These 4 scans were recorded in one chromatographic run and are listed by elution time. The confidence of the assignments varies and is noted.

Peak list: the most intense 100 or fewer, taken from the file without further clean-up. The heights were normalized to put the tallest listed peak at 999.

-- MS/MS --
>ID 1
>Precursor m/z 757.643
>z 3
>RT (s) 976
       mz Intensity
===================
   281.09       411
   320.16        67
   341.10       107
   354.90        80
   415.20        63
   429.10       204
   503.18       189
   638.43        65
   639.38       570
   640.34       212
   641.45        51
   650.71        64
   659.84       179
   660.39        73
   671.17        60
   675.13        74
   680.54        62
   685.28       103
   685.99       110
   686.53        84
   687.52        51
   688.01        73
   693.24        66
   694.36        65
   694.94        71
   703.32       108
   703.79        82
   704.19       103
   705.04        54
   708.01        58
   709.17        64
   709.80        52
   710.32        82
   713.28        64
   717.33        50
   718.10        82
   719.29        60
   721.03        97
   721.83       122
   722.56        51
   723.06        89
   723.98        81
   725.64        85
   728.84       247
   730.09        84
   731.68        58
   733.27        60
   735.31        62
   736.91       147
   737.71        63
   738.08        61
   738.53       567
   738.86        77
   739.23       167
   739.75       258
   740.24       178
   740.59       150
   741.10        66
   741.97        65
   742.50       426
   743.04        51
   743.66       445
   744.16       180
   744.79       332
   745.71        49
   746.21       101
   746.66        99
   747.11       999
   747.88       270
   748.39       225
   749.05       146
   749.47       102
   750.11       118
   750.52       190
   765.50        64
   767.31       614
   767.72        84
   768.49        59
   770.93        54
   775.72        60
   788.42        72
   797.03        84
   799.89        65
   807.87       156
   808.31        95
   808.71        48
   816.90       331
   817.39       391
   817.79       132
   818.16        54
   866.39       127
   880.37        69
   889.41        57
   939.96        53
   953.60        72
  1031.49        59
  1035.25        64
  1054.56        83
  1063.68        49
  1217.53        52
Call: YGGDSDHPSDGETSVQPM(ox)M(ox)TK 0.90
Explained intensity: 20% | Protein: Microprocessor complex subunit DGCR8 (DGCR8, Q8WYQ5) | Position in protein: 267-287
Ion assignments: 639.38 -> y5 | 640.34 -> y5 iso1 | 659.84 -> b13²⁺ | 703.32 -> b14²⁺ or y20³⁺ | 721.83 -> y13²⁺ | 767.31 -> y6 | 807.87 -> b16-H2O²⁺ | 816.90 -> b16²⁺ | 866.39 -> y7 | 939.96 -> y17²⁺ | 953.60 -> y8 | 1031.49 -> b10 | 1054.56 -> y9 or y20²⁺ | 1217.53 -> b12

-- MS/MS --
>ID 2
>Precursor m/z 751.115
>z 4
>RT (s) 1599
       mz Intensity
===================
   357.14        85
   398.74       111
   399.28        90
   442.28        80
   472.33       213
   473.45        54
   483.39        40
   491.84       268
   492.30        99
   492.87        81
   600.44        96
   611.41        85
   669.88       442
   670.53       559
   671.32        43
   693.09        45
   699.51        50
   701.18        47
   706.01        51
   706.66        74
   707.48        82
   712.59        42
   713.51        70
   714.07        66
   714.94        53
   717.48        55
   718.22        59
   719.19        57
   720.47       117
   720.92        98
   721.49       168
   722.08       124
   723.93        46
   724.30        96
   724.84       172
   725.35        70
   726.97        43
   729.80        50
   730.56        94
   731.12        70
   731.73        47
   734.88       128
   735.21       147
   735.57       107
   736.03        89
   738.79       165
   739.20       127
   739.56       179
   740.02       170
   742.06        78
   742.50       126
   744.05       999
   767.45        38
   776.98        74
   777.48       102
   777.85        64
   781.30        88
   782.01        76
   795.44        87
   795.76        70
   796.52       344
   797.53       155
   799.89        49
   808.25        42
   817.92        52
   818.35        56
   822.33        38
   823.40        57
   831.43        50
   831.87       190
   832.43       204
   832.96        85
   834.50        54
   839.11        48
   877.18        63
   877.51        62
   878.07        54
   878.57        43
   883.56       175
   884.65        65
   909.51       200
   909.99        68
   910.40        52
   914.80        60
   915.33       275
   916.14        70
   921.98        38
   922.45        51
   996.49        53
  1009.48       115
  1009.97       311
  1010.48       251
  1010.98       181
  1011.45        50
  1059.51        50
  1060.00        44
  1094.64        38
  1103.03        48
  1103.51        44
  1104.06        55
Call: MKDNEEREQSSDLTPSGDVSPVKPLSR 0.99
Explained intensity: 24% | Protein: Microprocessor complex subunit DGCR8 (DGCR8, Q8WYQ5) | Position in protein: 358-384
Ion assignments: 357.14 -> b3-H2O or y3-H2O | 398.74 -> y7²⁺ | 472.33 -> y4 | 473.45 -> y4 iso1 | 491.84 -> y9²⁺ | 600.44 -> y5 | 669.88 -> y13²⁺ | 699.51 -> y6 | 720.47 -> y14²⁺ | 796.52 -> y7 | 797.53 -> y7 iso1 | 832.43 -> b14²⁺ | 883.56 -> y8 | 884.65 -> y8 iso1 | 1010.48 -> b18²⁺

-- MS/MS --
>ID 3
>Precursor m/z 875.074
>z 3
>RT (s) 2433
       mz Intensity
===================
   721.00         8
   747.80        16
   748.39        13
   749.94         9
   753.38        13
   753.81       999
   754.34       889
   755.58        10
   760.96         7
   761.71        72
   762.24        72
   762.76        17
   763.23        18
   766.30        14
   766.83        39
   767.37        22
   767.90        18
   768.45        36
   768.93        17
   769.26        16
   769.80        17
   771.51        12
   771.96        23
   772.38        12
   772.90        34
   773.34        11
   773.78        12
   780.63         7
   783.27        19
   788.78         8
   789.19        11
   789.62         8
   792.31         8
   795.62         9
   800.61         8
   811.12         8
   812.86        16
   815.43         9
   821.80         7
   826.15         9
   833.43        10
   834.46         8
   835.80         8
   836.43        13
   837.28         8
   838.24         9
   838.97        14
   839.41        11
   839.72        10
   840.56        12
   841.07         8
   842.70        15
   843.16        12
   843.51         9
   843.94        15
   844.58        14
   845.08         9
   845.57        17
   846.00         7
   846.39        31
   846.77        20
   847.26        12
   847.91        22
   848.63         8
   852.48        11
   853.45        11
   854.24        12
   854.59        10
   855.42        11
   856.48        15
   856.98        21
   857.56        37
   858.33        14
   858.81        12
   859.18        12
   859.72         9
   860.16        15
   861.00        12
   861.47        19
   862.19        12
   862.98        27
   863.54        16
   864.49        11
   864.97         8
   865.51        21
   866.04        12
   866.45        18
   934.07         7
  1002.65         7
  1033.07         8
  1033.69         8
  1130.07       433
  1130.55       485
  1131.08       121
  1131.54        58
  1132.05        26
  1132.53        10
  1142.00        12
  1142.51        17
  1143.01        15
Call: unassigned

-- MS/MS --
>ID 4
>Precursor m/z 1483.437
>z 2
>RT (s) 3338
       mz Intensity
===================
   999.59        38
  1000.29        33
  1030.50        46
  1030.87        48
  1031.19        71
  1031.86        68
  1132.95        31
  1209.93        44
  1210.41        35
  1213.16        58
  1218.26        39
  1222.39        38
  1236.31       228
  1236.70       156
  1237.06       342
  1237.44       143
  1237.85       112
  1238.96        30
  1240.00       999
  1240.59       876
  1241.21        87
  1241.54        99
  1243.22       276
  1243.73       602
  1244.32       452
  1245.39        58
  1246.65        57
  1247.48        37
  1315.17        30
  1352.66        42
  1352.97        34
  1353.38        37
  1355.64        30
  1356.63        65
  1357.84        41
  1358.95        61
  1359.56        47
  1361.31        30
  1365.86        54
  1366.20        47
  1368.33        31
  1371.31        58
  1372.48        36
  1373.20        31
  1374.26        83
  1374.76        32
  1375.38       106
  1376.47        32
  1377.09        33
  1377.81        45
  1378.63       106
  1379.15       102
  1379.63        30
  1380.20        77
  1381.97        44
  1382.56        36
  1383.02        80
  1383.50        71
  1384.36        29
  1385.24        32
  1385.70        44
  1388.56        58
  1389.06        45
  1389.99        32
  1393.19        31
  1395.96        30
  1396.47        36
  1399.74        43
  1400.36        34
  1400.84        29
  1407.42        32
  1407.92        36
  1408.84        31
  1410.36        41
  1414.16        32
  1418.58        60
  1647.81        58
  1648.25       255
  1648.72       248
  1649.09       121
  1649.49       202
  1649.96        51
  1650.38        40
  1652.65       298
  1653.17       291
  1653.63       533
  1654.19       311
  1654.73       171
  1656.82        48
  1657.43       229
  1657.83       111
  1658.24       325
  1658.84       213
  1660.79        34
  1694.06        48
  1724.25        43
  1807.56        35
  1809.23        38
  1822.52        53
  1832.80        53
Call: unassigned

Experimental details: The sample was taken from Homo sapiens. The study identifies and quantifies phosphorylated peptides of the protein DGCR8 in control cells and in cells with coilin knocked down. DGCR8 was isolated as a band on an SDS-PAGE gel, digested in the gel and analysed by LC-MS/MS. There is one run per condition. SDS-PAGE band of DGCR8 excised, reduced with DTT, alkylated with iodoacetamide, in-gel trypsin digested; nanoLC C18 90 min gradient; Orbitrap Fusion positive mode DDA, Orbitrap MS1, ion trap CID MS/MS. Recorded for this sample: material: DGCR8 protein gel band; genotype: coilin knockdown; extract: in-gel tryptic digest. enzyme=trypsin. Acquired on Orbitrap Fusion with CID. Low-resolution MS/MS; allow 0.5 m/z on fragment masses.